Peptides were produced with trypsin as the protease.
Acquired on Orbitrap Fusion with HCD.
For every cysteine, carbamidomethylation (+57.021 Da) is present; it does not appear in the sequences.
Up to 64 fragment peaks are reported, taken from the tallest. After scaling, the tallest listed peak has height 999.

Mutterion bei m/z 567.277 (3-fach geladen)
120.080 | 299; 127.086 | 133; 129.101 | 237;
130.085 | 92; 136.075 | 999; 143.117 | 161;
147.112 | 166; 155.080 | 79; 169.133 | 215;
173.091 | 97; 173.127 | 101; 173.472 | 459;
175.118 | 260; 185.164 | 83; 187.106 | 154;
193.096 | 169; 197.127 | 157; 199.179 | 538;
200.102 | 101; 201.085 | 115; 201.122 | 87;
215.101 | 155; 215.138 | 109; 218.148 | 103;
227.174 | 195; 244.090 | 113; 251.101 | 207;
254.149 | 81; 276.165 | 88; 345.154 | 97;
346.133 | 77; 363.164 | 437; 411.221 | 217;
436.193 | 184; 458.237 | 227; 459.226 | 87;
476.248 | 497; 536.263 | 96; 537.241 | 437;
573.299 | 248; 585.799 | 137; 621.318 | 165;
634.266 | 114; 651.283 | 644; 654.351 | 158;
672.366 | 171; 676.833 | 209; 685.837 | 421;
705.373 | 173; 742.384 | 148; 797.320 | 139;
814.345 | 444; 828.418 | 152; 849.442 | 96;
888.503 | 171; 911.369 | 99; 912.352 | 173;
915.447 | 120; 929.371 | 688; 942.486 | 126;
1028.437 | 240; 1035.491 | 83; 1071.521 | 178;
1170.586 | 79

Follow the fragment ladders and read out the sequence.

From precursor m/z 567.277 and charge 3+, the neutral mass comes to 1698.809 Da.

y ladder, read from the C-terminal end, beginning with water plus a proton (19.018):
y1 175.118: +156.100 = R
y2 276.165: +101.047 = T
y3 436.193: +160.028 = C(+57.02)
y4 537.241: +101.048 = T
y5 651.283: +114.042 = N
y6 814.345: +163.062 = Y
y7 929.371: +115.026 = D
y8 1028.437: +99.066 = V
MH+ - last y ion: 671.38 = a gap of unknown composition

b ladder, starting at 1.007 for a proton, read from the N-terminus:
b2 200.102: +199.095 = a gap, perhaps A + Q
b3 363.164: +163.062 = Y
b4 476.248: +113.084 = L/I
b5 573.299: +97.051 = P
b6 672.366: +99.067 = V

Partial sequence: <gap 199.095>YLPVVDYNTCTR. L stands for leucine or isoleucine, which have the same mass.

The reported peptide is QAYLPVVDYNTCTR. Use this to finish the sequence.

Gap 199.095 -> QA (199.096)
Calculated mass 1698.804 Da; observed 1698.809 Da.

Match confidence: 99%
Fragment ions: 136.08: imm(Y), 929.37: y7, 651.28: y5, 476.25: b4, 814.35: y6, 537.24: y4, 363.16: b3, 175.12: y1, 573.30: b5, 1028.44: y8, 458.24: b4-H2O, 411.22: internal PVVD, 169.13: internal PV-CO, 436.19: y3, 912.35: y7-NH3, 672.37: b6, 654.35: b6-H2O, 197.13: internal PV, 215.10: internal VD, 187.11: internal VD-CO, 797.32: y6-NH3, 200.10: b2, 911.37: y7-H2O, 345.15: b3-H2O, 276.17: y2